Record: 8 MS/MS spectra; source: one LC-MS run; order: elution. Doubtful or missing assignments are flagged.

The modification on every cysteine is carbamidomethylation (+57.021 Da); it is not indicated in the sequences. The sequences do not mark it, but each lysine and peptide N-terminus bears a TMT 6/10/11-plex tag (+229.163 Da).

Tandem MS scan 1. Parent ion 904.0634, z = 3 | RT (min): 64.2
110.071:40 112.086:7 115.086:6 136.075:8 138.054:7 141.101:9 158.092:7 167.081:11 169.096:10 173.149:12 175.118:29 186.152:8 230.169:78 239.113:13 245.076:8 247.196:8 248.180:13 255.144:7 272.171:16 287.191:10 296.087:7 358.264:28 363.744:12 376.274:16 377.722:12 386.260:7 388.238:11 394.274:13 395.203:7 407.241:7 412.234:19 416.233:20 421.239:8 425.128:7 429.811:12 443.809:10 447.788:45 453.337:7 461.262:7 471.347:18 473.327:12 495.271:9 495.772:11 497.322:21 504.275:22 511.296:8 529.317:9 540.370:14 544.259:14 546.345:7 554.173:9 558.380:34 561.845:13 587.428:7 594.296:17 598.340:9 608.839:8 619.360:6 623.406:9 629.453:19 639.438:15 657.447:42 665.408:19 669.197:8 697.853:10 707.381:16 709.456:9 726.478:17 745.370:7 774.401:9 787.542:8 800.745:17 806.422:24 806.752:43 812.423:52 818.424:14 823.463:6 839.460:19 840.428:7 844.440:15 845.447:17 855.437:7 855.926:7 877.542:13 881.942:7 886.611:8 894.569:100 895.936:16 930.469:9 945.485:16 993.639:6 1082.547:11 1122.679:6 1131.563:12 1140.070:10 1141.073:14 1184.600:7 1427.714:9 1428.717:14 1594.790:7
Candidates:
1. GELS(+79.97)RS(+79.97)PS(+79.97)PFTHTHLAQGYR (moderate, 75%)
2. GELS(+79.97)RSPS(+79.97)PFT(+79.97)HTHLAQGYR (very low, 10%)
3. GELS(+79.97)RS(+79.97)PSPFT(+79.97)HTHLAQGYR (very low, 5%)
Localization is not certain.
Assigned peaks, taking the likeliest candidate:
- 230.169: whole tag
- 110.071: Imm-H
- 175.118: y1
- 416.233: b2
- 594.296: y5
- 945.485: y8
- 707.381: y6
- 844.440: y7
- 1428.717: y12 13C
- 377.722: b5-H3PO4++
- 388.238: a2
- 1082.547: y9
- 287.191: b1
- 598.340: b4-H3PO4
- 529.317: b3
- 1427.714: y12
- 136.075: Imm-Y
- 112.086: Imm-R-NH3
- 395.203: y3
- 158.092: y1-NH3

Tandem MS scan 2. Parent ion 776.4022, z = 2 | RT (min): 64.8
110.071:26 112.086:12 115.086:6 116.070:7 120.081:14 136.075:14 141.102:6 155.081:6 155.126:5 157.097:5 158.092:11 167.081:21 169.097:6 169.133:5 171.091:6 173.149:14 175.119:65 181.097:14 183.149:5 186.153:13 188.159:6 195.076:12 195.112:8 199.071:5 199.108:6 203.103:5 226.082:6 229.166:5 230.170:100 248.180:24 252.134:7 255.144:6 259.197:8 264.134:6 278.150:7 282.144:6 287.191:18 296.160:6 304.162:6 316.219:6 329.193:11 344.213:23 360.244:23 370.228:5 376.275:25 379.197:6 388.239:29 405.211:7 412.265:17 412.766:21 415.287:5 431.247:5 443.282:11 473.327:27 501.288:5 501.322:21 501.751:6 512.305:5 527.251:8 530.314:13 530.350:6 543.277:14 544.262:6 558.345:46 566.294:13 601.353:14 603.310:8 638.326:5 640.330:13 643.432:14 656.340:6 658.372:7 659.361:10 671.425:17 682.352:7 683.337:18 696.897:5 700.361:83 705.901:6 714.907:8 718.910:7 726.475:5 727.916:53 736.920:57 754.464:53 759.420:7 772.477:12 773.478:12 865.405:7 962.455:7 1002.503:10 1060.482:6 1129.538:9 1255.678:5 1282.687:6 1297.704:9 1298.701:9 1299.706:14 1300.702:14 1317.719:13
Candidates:
1. GTLGLT(+79.97)PPTTER (very high, 99%)
Modified residues: phosphorylation on T6; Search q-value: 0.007; Specificity: one end was not made by the enzyme
Assigned peaks:
- 230.170: whole tag
- 700.361: y6
- 175.119: y1
- 754.464: b6-H3PO4
- 558.345: b4
- 388.239: b2
- 473.327: a3
- 360.244: a2
- 501.322: b3
- 287.191: b1
- 683.337: y6-NH3
- 671.425: b5
- 643.432: a5
- 112.086: Imm-R-NH3
- 158.092: y1-NH3
- 259.197: a1
- 603.310: y5
- 405.211: y3
- 682.352: y6-H2O
- 278.150: internal-PPT-H2O
- 304.162: y2
- 530.350: a4
- 296.160: internal-PPT
- 370.228: b2-H2O

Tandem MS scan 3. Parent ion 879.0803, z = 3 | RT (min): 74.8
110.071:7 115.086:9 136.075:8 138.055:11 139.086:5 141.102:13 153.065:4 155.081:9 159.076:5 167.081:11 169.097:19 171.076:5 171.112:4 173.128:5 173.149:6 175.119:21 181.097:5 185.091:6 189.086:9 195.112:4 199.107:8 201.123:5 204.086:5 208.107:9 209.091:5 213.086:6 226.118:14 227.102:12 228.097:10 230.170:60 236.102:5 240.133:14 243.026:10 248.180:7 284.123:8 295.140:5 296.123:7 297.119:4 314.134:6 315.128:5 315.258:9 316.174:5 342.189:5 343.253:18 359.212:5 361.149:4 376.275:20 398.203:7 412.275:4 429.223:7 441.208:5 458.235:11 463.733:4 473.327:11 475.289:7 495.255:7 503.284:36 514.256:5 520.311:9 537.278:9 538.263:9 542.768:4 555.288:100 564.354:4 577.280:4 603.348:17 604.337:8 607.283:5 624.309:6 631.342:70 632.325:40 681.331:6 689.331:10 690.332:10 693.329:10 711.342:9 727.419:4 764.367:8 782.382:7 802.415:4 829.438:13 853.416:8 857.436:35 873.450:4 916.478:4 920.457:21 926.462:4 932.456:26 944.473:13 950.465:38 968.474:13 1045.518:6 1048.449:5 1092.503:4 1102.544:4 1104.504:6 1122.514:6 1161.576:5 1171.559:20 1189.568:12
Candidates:
1. LCQPQ(+0.98)S(+79.97)TGSLLGDPAASSPPGER (low, 60%)
2. LCQ(+0.98)PQS(+79.97)TGSLLGDPAASSPPGER (very low, 25%)
Assigned peaks, taking the likeliest candidate:
- 555.288: y5
- 631.342: b3
- 230.170: whole tag
- 950.465: y10-H2O
- 503.284: b2
- 857.436: b5
- 175.119: y1
- 1171.559: b9-H3PO4
- 169.097: internal-PA
- 343.253: b1
- 603.348: a3
- 226.118: internal-QP
- 240.133: internal-PAA
- 968.474: y10
- 141.102: internal-PA-CO
- 829.438: a5
- 227.102: internal-PQ(+0.98)
- 167.081: internal-SP-H2O
- 458.235: y4
- 711.342: y7-H2O
- 315.258: a1
- 538.263: y5-NH3
- 155.081: internal-PG
- 537.278: y5-H2O
- 853.416: y9-H2O
- 199.107: internal-PQ(+0.98)-CO
- 284.123: internal-DPA
- 782.382: y8-H2O
- 475.289: a2
- 624.309: y6-H2O
- 1122.514: y12-H2O
- 213.086: internal-DP
- 185.091: internal-SP
- 173.128: internal-SL-CO
- 159.076: internal-TG
- 181.097: y3++
- 201.123: internal-SL
- 441.208: y4-NH3
- 926.462: b6-H3PO4
- 195.112: internal-PP
- 171.112: internal-LG

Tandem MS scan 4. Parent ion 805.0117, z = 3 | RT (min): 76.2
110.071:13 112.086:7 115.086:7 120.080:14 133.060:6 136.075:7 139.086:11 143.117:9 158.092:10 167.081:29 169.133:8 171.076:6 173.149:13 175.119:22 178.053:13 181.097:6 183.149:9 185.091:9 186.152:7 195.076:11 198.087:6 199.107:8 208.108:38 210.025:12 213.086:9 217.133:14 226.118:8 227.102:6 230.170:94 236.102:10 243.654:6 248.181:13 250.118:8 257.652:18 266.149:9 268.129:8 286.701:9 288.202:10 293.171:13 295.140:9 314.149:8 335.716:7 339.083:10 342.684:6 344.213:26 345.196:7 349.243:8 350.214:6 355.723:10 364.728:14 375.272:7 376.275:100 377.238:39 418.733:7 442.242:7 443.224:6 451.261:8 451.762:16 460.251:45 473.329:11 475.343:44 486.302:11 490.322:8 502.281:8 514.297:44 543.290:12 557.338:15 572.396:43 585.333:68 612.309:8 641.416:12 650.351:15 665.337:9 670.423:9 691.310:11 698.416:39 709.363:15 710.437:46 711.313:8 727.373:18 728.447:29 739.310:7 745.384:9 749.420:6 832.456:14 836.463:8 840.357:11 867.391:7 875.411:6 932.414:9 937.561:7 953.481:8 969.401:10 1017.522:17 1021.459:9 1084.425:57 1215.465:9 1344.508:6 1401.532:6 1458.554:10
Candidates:
1. FHALS(+79.97)S(+79.97)PQS(+79.97)PFPSTPTSR (very low, 35%)
2. FHALSS(+79.97)PQS(+79.97)PFPST(+79.97)PTSR (very low, 25%)
3. FHALS(+79.97)S(+79.97)PQSPFPST(+79.97)PTSR (very low, 10%)
Localization is not certain.
Assigned peaks, taking the likeliest candidate:
- 230.170: whole tag
- 585.333: b3
- 460.251: y4
- 514.297: b2
- 698.416: b4
- 377.238: b1
- 175.119: y1
- 257.652: b2++
- 727.373: y7-H2O
- 557.338: a3
- 120.080: Imm-F
- 293.171: b3++
- 110.071: Imm-H
- 543.290: y5-H2O
- 691.310: y12++
- 486.302: a2
- 158.092: y1-NH3
- 745.384: y7
- 670.423: a4
- 349.243: a1
- 442.242: y4-H2O
- 112.086: Imm-R-NH3
- 443.224: y4-NH3

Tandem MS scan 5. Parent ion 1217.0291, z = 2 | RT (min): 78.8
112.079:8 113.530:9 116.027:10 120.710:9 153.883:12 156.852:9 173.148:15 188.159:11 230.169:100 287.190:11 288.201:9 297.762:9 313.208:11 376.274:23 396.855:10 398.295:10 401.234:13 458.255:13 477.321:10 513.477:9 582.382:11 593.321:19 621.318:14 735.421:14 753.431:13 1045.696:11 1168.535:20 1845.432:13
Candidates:
1. GGGGYT(+79.97)CQSGSGWDEFTK via the M+1 peak (very low, 30%)
2. GGGGYTCQSGS(+79.97)GWDEFTK via the M+1 peak (very low, 30%)
3. GGGGYTCQS(+79.97)GSGWDEFTK via the M+1 peak (very low, 25%)
Localization is not certain.
Assigned peaks, taking the likeliest candidate:
- 230.169: whole tag
- 376.274: y1
- 593.321: a5
- 735.421: y4-H2O
- 621.318: b5
- 753.431: y4
- 401.234: b3
- 458.255: b4
- 287.190: b1
- 477.321: y2

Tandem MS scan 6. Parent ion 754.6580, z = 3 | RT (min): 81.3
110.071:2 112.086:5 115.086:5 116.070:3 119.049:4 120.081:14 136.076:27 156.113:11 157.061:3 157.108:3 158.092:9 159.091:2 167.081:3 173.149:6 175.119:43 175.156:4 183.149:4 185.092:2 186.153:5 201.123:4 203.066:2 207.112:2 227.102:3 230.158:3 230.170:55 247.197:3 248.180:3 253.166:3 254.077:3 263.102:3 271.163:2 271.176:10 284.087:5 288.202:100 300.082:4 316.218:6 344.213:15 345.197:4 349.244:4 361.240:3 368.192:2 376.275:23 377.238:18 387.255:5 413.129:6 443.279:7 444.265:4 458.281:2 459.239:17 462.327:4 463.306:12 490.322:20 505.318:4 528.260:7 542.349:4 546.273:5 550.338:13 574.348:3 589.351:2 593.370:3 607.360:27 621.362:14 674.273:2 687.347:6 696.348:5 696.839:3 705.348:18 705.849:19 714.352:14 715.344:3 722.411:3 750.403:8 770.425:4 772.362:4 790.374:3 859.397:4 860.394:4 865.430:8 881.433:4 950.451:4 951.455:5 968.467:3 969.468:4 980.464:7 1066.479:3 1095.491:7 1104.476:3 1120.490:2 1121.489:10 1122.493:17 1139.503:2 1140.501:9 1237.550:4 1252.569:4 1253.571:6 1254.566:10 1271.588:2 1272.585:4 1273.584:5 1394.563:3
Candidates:
1. FLMEDDDDS(+79.97)DYGSSK (high, 95%)
2. FLMEDDDDSDY(+79.97)GSSK (very low, 5%)
Localization is not certain.
Modified residues: phosphorylation on S9; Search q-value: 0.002; Specificity: one end was not made by the enzyme
Assigned peaks, taking the likeliest candidate:
- 230.170: whole tag
- 607.360: y4
- 136.076: Imm-Y
- 376.275: y1
- 490.322: b2
- 377.238: b1
- 621.362: b3
- 120.081: Imm-F
- 550.338: y3
- 463.306: y2
- 750.403: b4
- 865.430: b5
- 1095.491: b7
- 980.464: b6
- 462.327: a2
- 349.244: a1
- 770.425: y5
- 722.411: a4
- 1394.563: b10-H3PO4
- 593.370: a3
- 589.351: y4-H2O

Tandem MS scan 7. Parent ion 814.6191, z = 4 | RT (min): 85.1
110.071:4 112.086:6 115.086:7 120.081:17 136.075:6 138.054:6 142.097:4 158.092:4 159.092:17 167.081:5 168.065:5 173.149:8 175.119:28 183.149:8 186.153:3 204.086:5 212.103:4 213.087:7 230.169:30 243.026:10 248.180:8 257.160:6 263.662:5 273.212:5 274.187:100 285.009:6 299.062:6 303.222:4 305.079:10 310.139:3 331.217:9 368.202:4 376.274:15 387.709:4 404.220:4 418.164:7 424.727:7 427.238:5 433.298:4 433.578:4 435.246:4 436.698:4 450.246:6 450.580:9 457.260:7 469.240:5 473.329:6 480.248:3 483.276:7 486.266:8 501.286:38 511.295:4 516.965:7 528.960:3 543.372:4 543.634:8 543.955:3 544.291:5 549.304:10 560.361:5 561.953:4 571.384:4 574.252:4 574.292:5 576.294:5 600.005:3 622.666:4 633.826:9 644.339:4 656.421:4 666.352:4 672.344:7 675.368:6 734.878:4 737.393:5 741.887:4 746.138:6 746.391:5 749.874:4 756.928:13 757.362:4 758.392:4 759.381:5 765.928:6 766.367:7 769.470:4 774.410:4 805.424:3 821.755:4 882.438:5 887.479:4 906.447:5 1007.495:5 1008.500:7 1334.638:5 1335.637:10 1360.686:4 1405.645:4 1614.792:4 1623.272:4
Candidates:
1. TTS(+79.97)PGGRPSARS(+79.97)PLS(+79.97)PTETFSWPDVR (low, 55%)
2. TTS(+79.97)PGGRPS(+79.97)ARSPLS(+79.97)PTETFSWPDVR (very low, 10%)
3. TT(+79.97)SPGGRPSARS(+79.97)PLS(+79.97)PTETFSWPDVR (very low, 10%)
4. TTS(+79.97)PGGRPS(+79.97)ARS(+79.97)PLSPTETFSWPDVR (very low, 10%)
Localization is not certain.
Assigned peaks, taking the likeliest candidate:
- 274.187: y2
- 501.286: b3-H3PO4
- 230.169: whole tag
- 175.119: y1
- 120.081: Imm-F
- 159.092: Imm-W
- 331.217: b1
- 486.266: y4
- 483.276: b8-H3PO4++
- 672.344: y5
- 257.160: y2-NH3
- 112.086: Imm-R-NH3
- 906.447: y7
- 759.381: y6
- 469.240: y4-NH3
- 1334.638: y11
- 1007.495: y8
- 303.222: a1
- 368.202: internal-PGGR
- 158.092: y1-NH3
- 212.103: internal-PGG

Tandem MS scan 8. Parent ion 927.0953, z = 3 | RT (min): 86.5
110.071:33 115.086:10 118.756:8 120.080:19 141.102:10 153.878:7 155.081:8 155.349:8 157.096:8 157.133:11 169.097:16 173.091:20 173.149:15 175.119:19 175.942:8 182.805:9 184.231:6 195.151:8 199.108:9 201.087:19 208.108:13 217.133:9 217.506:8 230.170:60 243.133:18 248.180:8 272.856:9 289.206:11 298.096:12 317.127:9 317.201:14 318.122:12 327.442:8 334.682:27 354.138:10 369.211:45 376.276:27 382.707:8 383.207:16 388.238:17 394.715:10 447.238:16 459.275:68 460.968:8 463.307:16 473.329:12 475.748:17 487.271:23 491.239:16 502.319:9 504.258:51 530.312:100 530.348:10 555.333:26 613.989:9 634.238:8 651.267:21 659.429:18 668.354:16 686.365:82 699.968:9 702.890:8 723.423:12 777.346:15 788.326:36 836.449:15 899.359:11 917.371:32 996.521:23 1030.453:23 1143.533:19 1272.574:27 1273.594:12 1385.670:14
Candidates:
1. SAAASS(+79.97)PAGGGAEALELLEHCGVCR (moderate, 80%)
2. SAAAS(+79.97)SPAGGGAEALELLEHCGVCR (very low, 20%)
Localization is not certain.
Assigned peaks, taking the likeliest candidate:
- 530.312: b4
- 686.365: b6-H3PO4
- 459.275: b3
- 230.170: whole tag
- 788.326: y6
- 110.071: Imm-H
- 917.371: y7
- 1272.574: y10
- 1030.453: y8
- 651.267: y5
- 173.091: internal-AE-CO
- 201.087: internal-AE
- 1143.533: y9
- 175.119: y1
- 243.133: internal-LE
- 388.238: b2
- 491.239: y4
- 169.097: internal-PA
- 1385.670: y11
- 317.201: b1
- 318.122: y2-NH3
- 298.096: internal-HC
- 289.206: a1
- 899.359: y7-H2O
- 141.102: internal-PA-CO
- 317.127: internal-CGV
- 502.319: a4
- 634.238: y5-NH3
- 157.096: internal-GV

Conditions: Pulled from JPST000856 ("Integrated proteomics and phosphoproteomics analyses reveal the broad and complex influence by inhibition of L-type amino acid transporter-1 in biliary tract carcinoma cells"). The sample comes from Homo sapiens. Conditions of this sample: strain: HuCCT1; material: biliary tract cancer cells; extract: IMAC phosphopeptide enrichment. Protease used: trypsin. The experiment used Q Exactive as its mass spectrometer.